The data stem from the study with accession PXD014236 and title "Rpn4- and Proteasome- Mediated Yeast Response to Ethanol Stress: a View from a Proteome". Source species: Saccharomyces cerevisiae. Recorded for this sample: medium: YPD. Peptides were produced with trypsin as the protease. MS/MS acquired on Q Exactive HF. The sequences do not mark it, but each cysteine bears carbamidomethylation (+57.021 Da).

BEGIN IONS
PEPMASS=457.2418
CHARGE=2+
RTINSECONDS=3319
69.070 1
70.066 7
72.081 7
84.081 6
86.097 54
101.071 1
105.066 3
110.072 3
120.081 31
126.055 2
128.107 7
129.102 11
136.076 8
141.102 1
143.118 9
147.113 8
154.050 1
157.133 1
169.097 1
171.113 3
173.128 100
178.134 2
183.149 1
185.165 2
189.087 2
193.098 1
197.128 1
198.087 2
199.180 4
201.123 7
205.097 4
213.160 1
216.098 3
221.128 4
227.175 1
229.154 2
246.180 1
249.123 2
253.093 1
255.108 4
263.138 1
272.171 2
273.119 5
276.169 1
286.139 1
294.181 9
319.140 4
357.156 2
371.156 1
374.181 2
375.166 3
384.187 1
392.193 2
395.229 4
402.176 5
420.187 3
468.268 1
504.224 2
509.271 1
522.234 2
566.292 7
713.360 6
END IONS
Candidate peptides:
- SIFGNTFK (very high)
Chemical formula: C43H64N10O12
Precursor error: -1.6 ppm
Intensity explained: 73%
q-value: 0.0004
From protein: Peptidyl-prolyl cis-trans isomerase D (CPR5, P35176)
Location: 108-115
Observed mass: 912.469 Da
Order taken from the database: S1-I2
Peak annotations: 84.08 = imm K-NH3 | 86.10 = imm L/I | 120.08 = imm F | 129.10 = y1-H2O | 147.11 = y1 | 173.13 = a2 | 198.09 = int NT-H2O | 201.12 = b2 | 205.10 = int FG | 216.10 = int NT | 221.13 = int TF-CO | 249.12 = int TF | 255.11 = int GNT-H2O | 273.12 = int GNT | 276.17 = y2-H2O | 294.18 = y2 | 319.14 = int FGN | 395.23 = y3 | 420.19 = int FGNT | 509.27 = y4 | 566.29 = y5 | 713.36 = y6